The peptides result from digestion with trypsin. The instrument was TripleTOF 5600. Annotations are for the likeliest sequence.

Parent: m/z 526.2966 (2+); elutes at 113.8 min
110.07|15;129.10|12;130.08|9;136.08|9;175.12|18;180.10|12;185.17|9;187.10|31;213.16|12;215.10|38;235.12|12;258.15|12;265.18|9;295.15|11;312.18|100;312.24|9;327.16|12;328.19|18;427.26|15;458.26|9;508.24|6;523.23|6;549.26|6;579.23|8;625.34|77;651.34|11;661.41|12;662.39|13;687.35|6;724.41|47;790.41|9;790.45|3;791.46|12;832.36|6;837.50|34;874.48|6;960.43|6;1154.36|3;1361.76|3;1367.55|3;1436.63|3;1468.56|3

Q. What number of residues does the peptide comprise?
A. Its length is 9 residues.

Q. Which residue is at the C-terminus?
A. That is arginine (R).

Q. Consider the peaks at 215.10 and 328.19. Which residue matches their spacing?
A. The gap comes to 113.09. The residue that fits is leucine or isoleucine (L/I), residue mass 113.08.

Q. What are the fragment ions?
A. 312.18 [y2], 625.34 [y5], 724.41 [y6], 215.10 [b2], 837.50 [y7], 187.10 [a2], 328.19 [b3], 175.12 [y1], 427.26 [b4], 110.07 [H immonium], 295.15 [y2-NH3]

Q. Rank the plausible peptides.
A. DVLVVVDHR
Confidence: very high, 99%

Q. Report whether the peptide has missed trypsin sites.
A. It has none.

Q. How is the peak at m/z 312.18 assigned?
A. m/z 312.18 is identified as y2, representing the last 2 residues (HR), charge 1+.

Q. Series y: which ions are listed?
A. y1, y2, y5, y6 and y7.